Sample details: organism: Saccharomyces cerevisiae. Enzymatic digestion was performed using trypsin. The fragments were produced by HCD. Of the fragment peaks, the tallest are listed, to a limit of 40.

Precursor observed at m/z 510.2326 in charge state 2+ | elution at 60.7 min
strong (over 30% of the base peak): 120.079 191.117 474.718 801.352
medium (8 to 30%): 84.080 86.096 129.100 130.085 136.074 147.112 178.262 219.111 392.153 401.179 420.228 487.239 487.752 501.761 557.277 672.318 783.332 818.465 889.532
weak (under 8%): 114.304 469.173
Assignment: AFEDHSWK, probability 99%
Modified residues: none; Formula: C47H62N12O14; Matched intensity: 78%; Bonds covered: 6 of 7; Residues whose order the peaks leave open: S6-W7
Peaks accounted for: 84.08: immonium K-NH3 | 120.08: immonium F | 129.10: y1-H2O | 130.09: y1-NH3 | 147.11: y1 | 191.12: a2 | 219.11: b2 | 401.18: y6^2 | 420.23: y3 | 474.72: y7^2 | 557.28: y4 | 672.32: y5 | 783.33: y6-H2O | 801.35: y6